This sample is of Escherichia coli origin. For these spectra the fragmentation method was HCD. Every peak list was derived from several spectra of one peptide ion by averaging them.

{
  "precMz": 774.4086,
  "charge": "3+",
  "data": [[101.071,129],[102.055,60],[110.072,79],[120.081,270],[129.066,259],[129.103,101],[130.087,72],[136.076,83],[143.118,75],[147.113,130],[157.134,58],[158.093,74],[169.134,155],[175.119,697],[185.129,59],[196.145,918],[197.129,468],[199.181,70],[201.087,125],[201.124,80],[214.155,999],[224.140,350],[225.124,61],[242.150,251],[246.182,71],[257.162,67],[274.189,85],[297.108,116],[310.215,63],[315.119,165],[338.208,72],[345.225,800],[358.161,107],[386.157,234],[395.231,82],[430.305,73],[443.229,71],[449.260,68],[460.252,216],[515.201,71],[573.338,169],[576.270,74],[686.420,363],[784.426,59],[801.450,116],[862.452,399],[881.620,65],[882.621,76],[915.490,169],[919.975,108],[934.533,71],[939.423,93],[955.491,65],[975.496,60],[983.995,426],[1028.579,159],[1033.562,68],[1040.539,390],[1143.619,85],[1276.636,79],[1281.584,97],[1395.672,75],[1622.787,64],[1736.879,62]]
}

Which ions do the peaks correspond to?
m/z 101.071: a1
m/z 120.081: immonium F
m/z 129.066: internal GA
m/z 158.093: y1-NH3
m/z 175.119: y1
m/z 214.155: a2
m/z 224.140: b2-H2O
m/z 225.124: b2-NH3
m/z 242.150: b2
m/z 257.162: y2-NH3
m/z 274.189: y2
m/z 338.208: b3-NH3
m/z 345.225: y3
m/z 395.231: b4-NH3
m/z 443.229: y4-NH3
m/z 460.252: y4
m/z 573.338: y5
m/z 686.420: y6
m/z 784.426: y7-NH3
m/z 801.450: y7
m/z 862.452: y15++
m/z 915.490: y8
m/z 919.975: y16++
m/z 955.491: y17++
m/z 983.995: y18++
m/z 1028.579: b10
m/z 1040.539: y19++

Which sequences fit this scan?
QIIGADGLIFQDLNDLIDAVR plus a sodium ion in place of a proton (+21.982 Da), site not determined
Certainty: near certain
Runners-up: none

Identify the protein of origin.
Amidophosphoribosyltransferase (purF, P0AG16), residues 428 to 448.

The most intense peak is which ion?
Ion a2 is the peak at m/z 214.155: the first 2 residues (QI), charge 1+, minus CO.